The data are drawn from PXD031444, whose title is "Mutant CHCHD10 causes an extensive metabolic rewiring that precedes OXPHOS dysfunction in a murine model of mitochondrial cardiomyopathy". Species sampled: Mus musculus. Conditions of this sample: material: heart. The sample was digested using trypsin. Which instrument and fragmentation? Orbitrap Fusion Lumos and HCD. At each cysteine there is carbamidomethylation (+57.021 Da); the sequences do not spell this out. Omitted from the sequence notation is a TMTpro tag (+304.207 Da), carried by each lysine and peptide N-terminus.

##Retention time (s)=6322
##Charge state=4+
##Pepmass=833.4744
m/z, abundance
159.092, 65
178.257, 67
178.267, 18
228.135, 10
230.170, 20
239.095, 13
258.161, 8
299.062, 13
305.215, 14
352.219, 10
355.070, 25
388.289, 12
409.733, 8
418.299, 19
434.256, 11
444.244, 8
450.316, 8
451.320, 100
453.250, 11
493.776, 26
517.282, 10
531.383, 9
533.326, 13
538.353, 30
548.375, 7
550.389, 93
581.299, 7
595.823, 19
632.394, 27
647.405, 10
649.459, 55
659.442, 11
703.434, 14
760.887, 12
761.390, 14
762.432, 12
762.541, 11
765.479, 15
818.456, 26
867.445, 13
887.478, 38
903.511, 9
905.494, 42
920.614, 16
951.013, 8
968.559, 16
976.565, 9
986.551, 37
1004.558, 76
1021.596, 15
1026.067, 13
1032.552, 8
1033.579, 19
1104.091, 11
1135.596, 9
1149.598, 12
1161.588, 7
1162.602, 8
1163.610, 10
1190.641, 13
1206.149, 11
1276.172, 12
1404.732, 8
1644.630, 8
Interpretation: EVVADSVWVDVKDSCIGTLVVK, firm, 99%
Formula: C131[13C]21H251N29[15N]6O44S; Mass error: -1.2 ppm; Explained intensity: 60%; Cleavages seen: 18 of 21; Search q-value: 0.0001; Neutral mass: 3329.868 Da; Order not fixed by the main ion series: V11-K12, S14-C15, G17-T18
Peak identities:
159.092  imm W
305.215  cleaved tag
434.256  b1
451.320  y1
533.326  b2
550.389  y2
632.394  b3
647.405  internal-DVK
649.459  y3
703.434  b4
762.432  internal-DVKD
762.541  y4
818.456  b5
887.478  b6-H2O
905.494  b6
920.614  y6
968.559  b12++
976.565  a7
986.551  b7-H2O
1004.558  b7
1021.596  y13++
1026.067  b13++
1149.598  b15++
1190.641  b8
1206.149  b16++
1276.172  b18-H2O++
1404.732  b10